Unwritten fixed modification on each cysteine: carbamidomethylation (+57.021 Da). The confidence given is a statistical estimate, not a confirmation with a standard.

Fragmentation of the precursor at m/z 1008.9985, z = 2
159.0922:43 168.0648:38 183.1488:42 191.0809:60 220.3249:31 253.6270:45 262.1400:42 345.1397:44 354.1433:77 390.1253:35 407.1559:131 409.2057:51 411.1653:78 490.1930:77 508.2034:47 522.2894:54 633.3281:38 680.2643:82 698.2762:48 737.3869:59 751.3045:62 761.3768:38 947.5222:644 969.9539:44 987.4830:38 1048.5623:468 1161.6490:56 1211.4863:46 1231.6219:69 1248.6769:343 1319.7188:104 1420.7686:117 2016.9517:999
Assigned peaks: y2 = 262.1400, y3 = 409.2057, y4 = 522.2894, y6 = 737.3869, y8 = 947.5222, y9 = 1048.5623, y10 = 1161.6490, y11 = 1248.6769, y12 = 1319.7188, y13 = 1420.7686, b1 = 191.0809, b2 = 354.1433, b3 = 411.1653, b6 = 698.2762, y5-NH3 = 633.3281, b6-H2O = 680.2643, b7-H2O = 751.3045, internal-GGET = 345.1397, internal-YGGE = 407.1559
Top candidate: (carb)-FYGGETASLTPLSQLFDK [high, 90%]
PTMs: carbamylation on the N-terminus; Chemical formula: C92H137N21O30; Theoretical neutral mass: 2015.9840 Da; Precursor mass error: -0.8 ppm; Matched intensity: 62%; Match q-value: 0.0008; From protein: Rab GDP dissociation inhibitor (NEMVEDRAFT_v1g163393, A7RW44); Position in protein: 38-55; Protein's organism: Nematostella vectensis; Order not fixed by the main ion series: G4-E5, P11-L12, S13-Q14, D17-K18

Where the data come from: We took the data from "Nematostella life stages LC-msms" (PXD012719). This one is from Nematostella vectensis. Enzyme: trypsin. MS used: Q Exactive. Charge deconvolution was applied to those fragments whose charge was readable.